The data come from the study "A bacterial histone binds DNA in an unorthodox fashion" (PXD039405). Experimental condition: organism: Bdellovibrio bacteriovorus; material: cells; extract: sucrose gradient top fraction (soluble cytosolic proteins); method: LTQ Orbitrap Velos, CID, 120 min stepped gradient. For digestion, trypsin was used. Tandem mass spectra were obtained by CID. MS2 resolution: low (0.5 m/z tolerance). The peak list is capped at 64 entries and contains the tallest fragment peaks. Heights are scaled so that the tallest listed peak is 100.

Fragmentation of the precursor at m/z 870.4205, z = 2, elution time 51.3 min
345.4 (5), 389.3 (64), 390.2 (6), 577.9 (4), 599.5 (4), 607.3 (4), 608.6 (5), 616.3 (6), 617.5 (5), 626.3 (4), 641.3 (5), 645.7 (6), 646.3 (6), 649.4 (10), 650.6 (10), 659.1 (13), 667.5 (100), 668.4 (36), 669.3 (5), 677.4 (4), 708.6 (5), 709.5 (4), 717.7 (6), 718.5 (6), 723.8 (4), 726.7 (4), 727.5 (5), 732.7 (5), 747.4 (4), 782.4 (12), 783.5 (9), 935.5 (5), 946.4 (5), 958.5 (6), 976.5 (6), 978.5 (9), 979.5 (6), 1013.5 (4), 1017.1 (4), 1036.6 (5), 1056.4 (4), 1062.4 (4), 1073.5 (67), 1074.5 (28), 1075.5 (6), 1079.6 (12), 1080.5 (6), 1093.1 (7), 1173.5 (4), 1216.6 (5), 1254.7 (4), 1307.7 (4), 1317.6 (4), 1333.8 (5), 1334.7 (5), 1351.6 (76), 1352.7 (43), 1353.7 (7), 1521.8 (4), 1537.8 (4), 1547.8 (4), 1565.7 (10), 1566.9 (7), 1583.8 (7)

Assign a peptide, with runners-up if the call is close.
IYETHTGRDYDTLR
Chance of being right: 0.99

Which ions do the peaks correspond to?
ion	m/z
y3	389.3
y3 13C	390.2
a5	616.3
b5-H2O	626.3
y5-H2O	649.4
y11-H2O^2	659.1
y5 or b11-H2O^2	667.5
y6	782.4
b8	958.5
y8-NH3	978.5
y8-NH3 13C	979.5
b9-NH3	1056.4
b9	1073.5
b9 13C	1074.5
y9-NH3	1079.6
y9-NH3 13C	1080.5
y10-NH3	1216.6
y11-NH3	1317.6
b11	1351.6
b11 13C	1352.7
a13	1537.8
b13-H2O	1547.8
b13	1565.7
b13 13C	1566.9

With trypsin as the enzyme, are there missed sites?
The sequence shows 1: after R8.

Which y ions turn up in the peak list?
y3 and y6.

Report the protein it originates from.
ATP-dependent Clp protease proteolytic subunit (clpP, Q6MH11, Bdellovibrio bacteriovorus), residues 167 to 180.